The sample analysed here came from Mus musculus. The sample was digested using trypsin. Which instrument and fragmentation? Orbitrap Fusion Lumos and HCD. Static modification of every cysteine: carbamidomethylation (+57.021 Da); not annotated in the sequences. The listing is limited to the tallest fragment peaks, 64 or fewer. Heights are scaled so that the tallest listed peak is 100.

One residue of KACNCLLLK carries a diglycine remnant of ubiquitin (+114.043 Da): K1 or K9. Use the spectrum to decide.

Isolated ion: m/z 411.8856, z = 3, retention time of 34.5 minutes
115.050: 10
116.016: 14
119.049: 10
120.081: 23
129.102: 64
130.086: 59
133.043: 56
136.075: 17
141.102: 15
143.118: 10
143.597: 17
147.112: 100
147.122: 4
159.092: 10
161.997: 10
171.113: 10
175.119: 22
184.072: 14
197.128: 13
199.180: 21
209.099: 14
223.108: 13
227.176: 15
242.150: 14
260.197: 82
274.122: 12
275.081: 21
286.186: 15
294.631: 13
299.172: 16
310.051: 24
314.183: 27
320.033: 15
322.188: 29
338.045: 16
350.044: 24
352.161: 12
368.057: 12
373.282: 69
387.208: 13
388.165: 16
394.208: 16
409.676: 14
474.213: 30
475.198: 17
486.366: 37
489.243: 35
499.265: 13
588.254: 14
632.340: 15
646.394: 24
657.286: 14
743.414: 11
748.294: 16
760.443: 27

site: K1 | peptide: K(+114.04)ACNCLLLK. Localization to K1 is in line with y1 at 147.112, y2 at 260.197 and y3 at 373.282; localization to K9 is not.

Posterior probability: 99%
Peak assignments:
mz,ion
147.112,y1
260.197,y2
373.282,y3
486.366,y4
646.394,y5
760.443,y6
314.183,b2
474.213,b3
588.254,b4
294.631,b4^2
748.294,b5
129.102,y1-H2O
130.086,y1-NH3
743.414,y6-NH3
286.186,a2
199.180,int. LL-CO
227.176,int. LL
274.122,int. CL
275.081,int. CN
387.208,int. CLL
388.165,int. NCL
133.043,imm. C(cam)